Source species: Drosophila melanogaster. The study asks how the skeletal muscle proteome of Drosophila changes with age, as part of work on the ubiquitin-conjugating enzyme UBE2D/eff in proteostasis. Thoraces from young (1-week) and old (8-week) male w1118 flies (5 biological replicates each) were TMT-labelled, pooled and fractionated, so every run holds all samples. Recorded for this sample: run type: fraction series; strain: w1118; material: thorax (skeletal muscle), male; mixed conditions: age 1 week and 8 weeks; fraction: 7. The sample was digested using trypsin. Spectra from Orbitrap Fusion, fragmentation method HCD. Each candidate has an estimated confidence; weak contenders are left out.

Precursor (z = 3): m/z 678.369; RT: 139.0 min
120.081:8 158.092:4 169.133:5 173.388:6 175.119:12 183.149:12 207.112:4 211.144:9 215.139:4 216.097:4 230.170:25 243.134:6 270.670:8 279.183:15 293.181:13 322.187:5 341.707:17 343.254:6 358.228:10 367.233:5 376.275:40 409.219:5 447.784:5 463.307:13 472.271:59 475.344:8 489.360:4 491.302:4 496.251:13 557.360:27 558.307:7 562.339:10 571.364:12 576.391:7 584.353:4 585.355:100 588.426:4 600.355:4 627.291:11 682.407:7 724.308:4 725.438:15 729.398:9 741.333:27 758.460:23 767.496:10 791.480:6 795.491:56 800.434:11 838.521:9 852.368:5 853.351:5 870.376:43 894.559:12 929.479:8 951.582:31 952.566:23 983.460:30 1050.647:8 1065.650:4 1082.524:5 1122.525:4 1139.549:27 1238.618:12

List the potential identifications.
[TMT6plex]-QNIPIVGVIENMSSFR
Est. probability: 0.90
Lower-ranked matches: none in contention

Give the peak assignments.
Imm-F: 120.081
y1-NH3: 158.092
y1: 175.119
int IP-CO: 183.149
int IP: 211.144
int IE-CO: 215.139
whole tag: 230.170
int IE: 243.134
y2: 322.187
b1: 358.228
int PIVG: 367.233
y3: 409.219
b2: 472.271
y4: 496.251
a3: 557.360
b3: 585.355
y5: 627.291
b4: 682.407
y6-NH3: 724.308
y6: 741.333
a5: 767.496
b5: 795.491
y7-H2O: 852.368
y7-NH3: 853.351
y7: 870.376
b6: 894.559
b7: 951.582
y8: 983.460
b8: 1050.647
y9: 1082.524
y10-NH3: 1122.525
y10: 1139.549
y11: 1238.618

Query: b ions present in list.
b1, b2, b3, b4, b5, b6, b7 and b8.

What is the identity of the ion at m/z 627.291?
m/z 627.291 is assigned as y5, that is, the last 5 residues (MSSFR), charge 1+.